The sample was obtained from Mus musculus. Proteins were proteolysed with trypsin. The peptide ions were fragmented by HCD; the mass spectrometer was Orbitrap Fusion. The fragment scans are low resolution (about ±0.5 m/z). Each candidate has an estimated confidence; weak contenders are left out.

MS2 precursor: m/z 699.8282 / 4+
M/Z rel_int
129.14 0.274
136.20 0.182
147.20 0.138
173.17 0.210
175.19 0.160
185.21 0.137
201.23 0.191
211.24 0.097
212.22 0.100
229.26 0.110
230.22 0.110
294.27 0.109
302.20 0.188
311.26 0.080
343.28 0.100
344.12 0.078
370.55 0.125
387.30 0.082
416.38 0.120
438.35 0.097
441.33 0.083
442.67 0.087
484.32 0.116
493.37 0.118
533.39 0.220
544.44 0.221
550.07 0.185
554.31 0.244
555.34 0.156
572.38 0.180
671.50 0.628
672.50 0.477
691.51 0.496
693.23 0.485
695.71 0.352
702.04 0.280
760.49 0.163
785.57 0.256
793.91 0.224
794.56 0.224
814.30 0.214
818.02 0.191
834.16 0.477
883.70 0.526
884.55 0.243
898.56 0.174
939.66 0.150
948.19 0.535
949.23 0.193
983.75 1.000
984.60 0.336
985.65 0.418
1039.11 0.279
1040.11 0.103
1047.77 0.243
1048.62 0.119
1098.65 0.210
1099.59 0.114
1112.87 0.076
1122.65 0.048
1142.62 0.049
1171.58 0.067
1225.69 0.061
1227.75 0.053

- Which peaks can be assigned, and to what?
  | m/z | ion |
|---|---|
| 129.14 | y1-H2O |
| 136.20 | immonium Y |
| 147.20 | y1 |
| 311.26 | b3-H2O |
| 438.35 | y3 |
| 554.31 | b5-H2O |
| 572.38 | b5 |
| 814.30 | b7-NH3 |
| 834.16 | y13^2 |
| 883.70 | y14^2 |
| 948.19 | y15^2 |
| 983.75 | y16^2 |
| 1047.77 | y17^2 |
| 1112.87 | y18^2 |
| 1225.69 | y20-H2O^2 |

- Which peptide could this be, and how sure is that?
  QTVENMQAEVDEQRAKDEAWYQK
Match confidence: firm, 99%
Not ruled out: none

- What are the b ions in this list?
  b5.

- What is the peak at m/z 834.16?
  Ion y13^2 is the peak at m/z 834.16: the last 13 residues (DEQRAKDEAWYQK), charge 2+.

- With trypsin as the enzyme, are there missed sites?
  2 (after R14 and K16).